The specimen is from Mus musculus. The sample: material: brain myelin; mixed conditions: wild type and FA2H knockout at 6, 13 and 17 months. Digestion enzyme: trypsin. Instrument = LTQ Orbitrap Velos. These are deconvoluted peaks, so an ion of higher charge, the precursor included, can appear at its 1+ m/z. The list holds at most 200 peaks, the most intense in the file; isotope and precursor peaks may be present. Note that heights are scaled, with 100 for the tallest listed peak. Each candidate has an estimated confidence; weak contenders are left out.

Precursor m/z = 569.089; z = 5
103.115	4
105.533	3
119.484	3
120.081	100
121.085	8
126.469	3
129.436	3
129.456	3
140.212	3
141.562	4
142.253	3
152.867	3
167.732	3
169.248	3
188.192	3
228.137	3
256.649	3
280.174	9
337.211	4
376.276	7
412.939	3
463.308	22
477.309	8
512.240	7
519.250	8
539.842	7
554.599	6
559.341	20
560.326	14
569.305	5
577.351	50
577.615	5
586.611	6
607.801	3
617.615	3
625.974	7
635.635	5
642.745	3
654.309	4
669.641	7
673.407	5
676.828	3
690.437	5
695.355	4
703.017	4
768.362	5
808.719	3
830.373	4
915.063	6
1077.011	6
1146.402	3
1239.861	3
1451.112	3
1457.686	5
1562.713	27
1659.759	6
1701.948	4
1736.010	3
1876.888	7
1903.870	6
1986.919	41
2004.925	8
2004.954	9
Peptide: [+229.1629]-FSEHFSIHC[+71.0371]C[+71.0371]PPFTFLNSK[+229.1629]
ID confidence: very high
Competing matches: none found
Mods: a TMT 6/10/11-plex tag on the N-terminus, propionamide on C9, propionamide on C10 and a TMT 6/10/11-plex tag on K19 | Calculated mass: 2840.4184 Da | Share of listed intensity explained: 63% | Bonds covered: 9 of 18 | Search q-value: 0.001 | Protein match: Myelin-associated oligodendrocyte basic protein (Mobp, Q9D2P8) | Location: 18-36 | Taxon: Mus musculus
Peak annotations:
376.276: y1+
463.308: y2+
577.351: y3+
690.437: y4+
607.801: b8++
1562.713: b10+
1659.759: b11+
830.373: b11++
1903.870: b13+
2004.925: b14+
559.341: y3-H2O+
560.326: y3-NH3+
280.174: y3-H2O++
673.407: y4-NH3+
337.211: y4-NH3++
1986.919: b14-H2O+
120.081: immonium F
121.085: immonium F 13C